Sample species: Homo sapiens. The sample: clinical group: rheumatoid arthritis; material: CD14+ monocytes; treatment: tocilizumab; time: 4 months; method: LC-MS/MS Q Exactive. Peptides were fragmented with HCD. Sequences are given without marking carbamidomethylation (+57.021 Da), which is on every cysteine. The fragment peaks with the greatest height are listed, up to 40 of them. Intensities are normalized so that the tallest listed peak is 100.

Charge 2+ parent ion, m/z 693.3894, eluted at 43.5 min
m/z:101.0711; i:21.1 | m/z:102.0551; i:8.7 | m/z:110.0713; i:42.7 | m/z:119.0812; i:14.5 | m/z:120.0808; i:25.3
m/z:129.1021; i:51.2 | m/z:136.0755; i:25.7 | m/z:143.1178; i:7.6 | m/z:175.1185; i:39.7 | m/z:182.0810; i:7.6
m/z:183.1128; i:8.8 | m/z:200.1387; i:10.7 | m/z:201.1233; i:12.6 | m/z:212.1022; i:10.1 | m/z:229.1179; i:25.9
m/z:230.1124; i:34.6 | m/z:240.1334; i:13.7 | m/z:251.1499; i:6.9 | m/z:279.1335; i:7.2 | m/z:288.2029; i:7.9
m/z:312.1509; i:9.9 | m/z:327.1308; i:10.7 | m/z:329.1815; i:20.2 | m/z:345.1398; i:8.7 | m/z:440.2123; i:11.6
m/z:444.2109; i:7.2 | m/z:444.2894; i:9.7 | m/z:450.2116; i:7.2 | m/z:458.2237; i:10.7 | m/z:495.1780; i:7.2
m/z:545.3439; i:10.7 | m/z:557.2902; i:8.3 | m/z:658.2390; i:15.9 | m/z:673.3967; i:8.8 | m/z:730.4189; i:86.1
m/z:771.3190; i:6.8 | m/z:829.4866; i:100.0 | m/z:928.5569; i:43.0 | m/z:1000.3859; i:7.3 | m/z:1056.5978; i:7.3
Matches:
  LDTQVVGQTGVIR	99%
Modified residues: none | Molecular formula: C59H104N18O20 | Precursor error: -2.3 ppm | Share of listed intensity explained: 64% | Protein: Transcription elongation factor SPT5 (SUPT5H, O00267) | Protein positions: 993-1005 | Observed mass: 1384.764 Da | Stretches of unproven order: L1-D2, T3-Q4, G10-V11
Peak identities: 101.0711 (imm Q), 175.1185 (y1), 201.1233 (a2), 212.1022 (internal-TQ-H2O), 229.1179 (b2), 230.1124 (internal-TQ), 288.2029 (y2), 312.1509 (b3-H2O), 327.1308 (internal-DTQ-H2O), 329.1815 (internal-TQV), 345.1398 (internal-DTQ), 440.2123 (b4-H2O), 444.2109 (internal-DTQV), 444.2894 (y4), 458.2237 (b4), 545.3439 (y5), 557.2902 (b5), 673.3967 (y6), 730.4189 (y7), 829.4866 (y8), 928.5569 (y9)